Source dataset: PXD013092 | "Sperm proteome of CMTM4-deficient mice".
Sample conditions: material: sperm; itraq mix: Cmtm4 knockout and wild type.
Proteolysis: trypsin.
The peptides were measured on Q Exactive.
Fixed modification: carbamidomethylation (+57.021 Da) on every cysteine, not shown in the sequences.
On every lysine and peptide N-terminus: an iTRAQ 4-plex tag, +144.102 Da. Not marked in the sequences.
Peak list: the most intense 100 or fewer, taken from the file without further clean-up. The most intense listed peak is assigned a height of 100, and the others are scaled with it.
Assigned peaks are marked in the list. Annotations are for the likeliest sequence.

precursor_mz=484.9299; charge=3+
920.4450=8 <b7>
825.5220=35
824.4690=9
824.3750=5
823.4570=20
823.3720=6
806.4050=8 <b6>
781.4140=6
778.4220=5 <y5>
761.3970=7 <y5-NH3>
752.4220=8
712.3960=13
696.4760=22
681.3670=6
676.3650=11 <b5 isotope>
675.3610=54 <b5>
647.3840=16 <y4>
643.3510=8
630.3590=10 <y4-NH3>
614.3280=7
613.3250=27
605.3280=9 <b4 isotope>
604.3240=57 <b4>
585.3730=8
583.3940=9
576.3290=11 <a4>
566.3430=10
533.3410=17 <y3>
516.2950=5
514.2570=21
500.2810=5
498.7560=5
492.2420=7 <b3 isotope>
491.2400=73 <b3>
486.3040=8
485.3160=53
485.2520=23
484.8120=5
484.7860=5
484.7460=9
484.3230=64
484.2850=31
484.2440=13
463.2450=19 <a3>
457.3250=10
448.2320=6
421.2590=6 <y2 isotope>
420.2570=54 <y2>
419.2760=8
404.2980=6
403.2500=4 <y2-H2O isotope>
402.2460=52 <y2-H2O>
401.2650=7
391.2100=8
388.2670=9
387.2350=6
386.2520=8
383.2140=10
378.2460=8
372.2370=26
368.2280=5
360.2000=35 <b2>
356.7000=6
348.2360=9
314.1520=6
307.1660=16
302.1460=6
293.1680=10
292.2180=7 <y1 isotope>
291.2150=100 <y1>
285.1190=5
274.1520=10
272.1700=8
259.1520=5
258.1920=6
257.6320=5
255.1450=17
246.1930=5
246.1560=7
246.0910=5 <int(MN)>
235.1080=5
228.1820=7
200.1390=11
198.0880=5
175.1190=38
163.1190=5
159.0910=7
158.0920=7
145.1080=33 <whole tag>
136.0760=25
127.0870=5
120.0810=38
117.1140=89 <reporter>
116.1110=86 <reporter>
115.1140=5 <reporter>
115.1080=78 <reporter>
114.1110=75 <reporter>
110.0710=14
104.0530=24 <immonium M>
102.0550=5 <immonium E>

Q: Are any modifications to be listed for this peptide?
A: No, nothing to report.

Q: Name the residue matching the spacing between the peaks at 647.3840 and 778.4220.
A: A gap of 131.0380 fits methionine (M), residue mass 131.0405.

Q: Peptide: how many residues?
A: Residue count: 10.

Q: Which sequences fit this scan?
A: SQMLAMNIEK 99%

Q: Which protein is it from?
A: Eukaryotic translation initiation factor 3 subunit E (Eif3e, P60229), residues 415 to 424.

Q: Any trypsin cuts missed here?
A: Zero.